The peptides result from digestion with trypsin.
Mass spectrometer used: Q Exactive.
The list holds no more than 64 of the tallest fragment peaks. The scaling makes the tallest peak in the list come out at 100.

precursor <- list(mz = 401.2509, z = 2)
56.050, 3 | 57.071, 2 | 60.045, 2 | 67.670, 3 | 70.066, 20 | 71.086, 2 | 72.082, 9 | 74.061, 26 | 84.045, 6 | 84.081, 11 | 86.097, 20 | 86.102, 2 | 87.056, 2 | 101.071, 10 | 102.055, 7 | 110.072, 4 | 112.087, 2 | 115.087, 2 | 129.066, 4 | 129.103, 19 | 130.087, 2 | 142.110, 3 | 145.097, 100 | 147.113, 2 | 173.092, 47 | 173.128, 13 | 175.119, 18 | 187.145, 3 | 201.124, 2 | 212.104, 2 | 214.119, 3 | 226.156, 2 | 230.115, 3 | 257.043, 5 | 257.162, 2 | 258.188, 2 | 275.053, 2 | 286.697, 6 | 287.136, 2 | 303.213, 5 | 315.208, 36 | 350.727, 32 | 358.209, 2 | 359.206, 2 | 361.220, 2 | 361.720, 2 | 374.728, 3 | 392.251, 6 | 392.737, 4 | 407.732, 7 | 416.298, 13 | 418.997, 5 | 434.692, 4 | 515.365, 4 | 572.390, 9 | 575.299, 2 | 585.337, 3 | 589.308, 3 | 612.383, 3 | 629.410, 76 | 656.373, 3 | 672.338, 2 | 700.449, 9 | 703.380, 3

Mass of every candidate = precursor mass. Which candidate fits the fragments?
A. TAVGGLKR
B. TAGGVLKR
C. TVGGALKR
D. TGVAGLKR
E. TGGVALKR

Option B. Series b and y, matched ions: 8 for A, 14 for B, 6 for C, 5 for D and 5 for E.

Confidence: 0.99
Peak labels: 175.119 = y1 +R, 303.213 = y2 +K, 416.298 = y3 +L, 515.365 = y4 +V, 258.188 = y4^2+, 572.390 = y5 +G, 286.697 = y5^2+, 629.410 = y6 +G, 315.208 = y6^2+, 700.449 = y7 +A, 350.727 = y7^2+, 173.092 = b2 +TA, 230.115 = b3 +G, 287.136 = b4 +G, 612.383 = y6-NH3, 212.104 = b3-H2O, 74.061 = a1, 145.097 = a2, 392.251 = p-H2O^2+, 392.737 = p-NH3^2+, 101.071 = int. AG-CO, 129.066 = int. AG, 214.119 = int. GGV, 72.082 = V immonium, 84.081 = K-NH3 immonium, 86.097 = L/I immonium, 112.087 = R-NH3 immonium